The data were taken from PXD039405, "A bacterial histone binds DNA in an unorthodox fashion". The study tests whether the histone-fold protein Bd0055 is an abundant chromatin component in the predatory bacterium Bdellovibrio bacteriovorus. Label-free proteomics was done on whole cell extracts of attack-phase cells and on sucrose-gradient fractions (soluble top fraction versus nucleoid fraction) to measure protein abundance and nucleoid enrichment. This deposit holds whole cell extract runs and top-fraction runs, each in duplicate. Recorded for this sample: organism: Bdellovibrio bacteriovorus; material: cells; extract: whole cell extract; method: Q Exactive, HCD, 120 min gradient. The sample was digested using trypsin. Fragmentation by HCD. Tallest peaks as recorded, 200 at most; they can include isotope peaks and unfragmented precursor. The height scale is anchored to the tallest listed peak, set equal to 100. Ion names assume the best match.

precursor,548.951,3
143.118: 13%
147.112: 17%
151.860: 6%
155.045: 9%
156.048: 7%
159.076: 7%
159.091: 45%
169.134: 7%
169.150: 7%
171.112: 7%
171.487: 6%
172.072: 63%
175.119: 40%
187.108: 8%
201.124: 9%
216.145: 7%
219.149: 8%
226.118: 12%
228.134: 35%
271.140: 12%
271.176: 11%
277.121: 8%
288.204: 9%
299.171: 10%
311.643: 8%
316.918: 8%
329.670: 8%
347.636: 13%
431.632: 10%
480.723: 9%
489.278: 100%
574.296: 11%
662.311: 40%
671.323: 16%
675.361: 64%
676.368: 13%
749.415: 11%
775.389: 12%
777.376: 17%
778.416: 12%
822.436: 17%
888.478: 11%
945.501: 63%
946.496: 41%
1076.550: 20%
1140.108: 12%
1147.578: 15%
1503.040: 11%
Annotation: {"175.119": "y1", "662.311": "y5", "775.389": "y6", "888.478": "y7", "945.501": "y8", "1076.550": "y9", "1147.578": "y10", "574.296": "y10^2", "172.072": "b2", "271.140": "b3", "155.045": "b2-NH3", "228.134": "int(VAG)", "299.171": "int(AGVA)", "946.496": "y8 M+1"}
Possible peptides:
1. GNVAGVAMGLIK[Carboxymethyl]EGDR | moderate